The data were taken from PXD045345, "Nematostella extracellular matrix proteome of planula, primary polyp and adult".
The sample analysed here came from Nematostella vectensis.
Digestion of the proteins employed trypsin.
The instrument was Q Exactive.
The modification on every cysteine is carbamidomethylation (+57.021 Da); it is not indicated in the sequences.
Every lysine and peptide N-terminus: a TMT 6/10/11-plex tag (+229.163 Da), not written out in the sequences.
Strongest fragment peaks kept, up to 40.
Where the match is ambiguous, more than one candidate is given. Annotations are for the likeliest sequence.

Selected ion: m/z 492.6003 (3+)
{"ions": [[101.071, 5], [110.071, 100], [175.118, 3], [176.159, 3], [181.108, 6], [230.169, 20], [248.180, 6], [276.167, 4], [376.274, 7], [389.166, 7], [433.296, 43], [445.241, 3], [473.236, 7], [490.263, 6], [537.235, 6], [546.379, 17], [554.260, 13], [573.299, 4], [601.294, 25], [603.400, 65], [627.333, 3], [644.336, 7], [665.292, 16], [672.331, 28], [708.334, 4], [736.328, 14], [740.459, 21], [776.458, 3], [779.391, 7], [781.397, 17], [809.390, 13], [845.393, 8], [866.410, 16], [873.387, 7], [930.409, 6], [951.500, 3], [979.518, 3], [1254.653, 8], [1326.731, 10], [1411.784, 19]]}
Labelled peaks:
| m/z | ion |
|---|---|
| 376.274 | y1 |
| 433.296 | y2 |
| 546.379 | y3 |
| 603.400 | y4 |
| 740.459 | y5 |
| 537.235 | b2 |
| 665.292 | b3 |
| 736.328 | b4 |
| 873.387 | b5 |
| 930.409 | b6 |
| 473.236 | b2-CH4SO |
| 601.294 | b3-CH4SO |
| 672.331 | b4-CH4SO |
| 809.390 | b5-CH4SO |
| 866.410 | b6-CH4SO |
| 708.334 | a4 |
| 845.393 | a5 |
| 101.071 | Q immonium |
| 110.071 | H immonium |
| 230.169 | whole tag |
What it could be: {"CM(ox)QAHGIGK": "near certain"}
Mods: oxidation on M2
Formula: C56[13C]8H108N16[15N]2O17S2
Error: +0.0 ppm
Explained intensity: 76%
Cleavages seen: 7 of 8
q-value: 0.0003
Source protein: Failed axon connections homolog (NEMVEDRAFT_v1g98829, A7RZI7)
Position in protein: 141-149
Neutral mass: 1474.779 Da
Order not fixed by the main ion series: C1-M2